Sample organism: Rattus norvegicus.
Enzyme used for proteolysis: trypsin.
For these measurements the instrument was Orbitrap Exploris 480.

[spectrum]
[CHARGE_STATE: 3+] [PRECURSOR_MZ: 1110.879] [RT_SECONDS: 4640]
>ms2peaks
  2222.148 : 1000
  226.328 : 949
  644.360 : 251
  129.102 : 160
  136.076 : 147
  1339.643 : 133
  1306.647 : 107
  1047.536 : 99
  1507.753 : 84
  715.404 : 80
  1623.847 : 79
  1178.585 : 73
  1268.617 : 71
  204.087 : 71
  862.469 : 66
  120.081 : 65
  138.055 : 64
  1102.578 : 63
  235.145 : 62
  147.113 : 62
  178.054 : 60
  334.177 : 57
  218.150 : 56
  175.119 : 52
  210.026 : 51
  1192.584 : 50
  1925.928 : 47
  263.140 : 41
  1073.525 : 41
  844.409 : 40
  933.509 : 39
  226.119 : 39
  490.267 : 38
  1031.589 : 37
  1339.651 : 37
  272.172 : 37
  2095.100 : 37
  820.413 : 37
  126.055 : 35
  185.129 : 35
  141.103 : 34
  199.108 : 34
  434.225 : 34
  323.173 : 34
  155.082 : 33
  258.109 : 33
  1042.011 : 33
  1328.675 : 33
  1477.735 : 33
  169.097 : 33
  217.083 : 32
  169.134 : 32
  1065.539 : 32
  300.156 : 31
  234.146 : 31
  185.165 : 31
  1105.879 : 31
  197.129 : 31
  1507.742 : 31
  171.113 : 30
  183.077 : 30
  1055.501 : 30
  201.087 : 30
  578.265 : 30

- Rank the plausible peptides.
  1) VYAADPYHHTLAPAPTYGVGAMNAFAPLTDAK - almost certain, 99%

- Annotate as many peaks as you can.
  [(147.113, "y1"), (218.150, "y2"), (434.225, "y4"), (644.360, "y6"), (715.404, "y7"), (862.469, "y8"), (933.509, "y9"), (1047.536, "y10"), (1178.585, "y11"), (1306.647, "y13"), (263.140, "b2"), (334.177, "b3"), (578.265, "b10²⁺"), (1268.617, "b11"), (1339.643, "b12"), (1507.742, "b14"), (1925.928, "b18"), (129.102, "y1-H2O"), (844.409, "b16-H2O²⁺"), (235.145, "a2"), (258.109, "AAD internal"), (120.081, "Imm-F"), (136.076, "Imm-Y")]

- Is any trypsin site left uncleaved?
  Count: 0.

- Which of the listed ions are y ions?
  y1, y2, y4, y6, y7, y8, y9, y10, y11 and y13.

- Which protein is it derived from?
  RNA binding protein fox-1 homolog 1 (Rbfox1, A0A8I5ZK82), residues 472 to 503 (not unique: other genes encoding it, 1).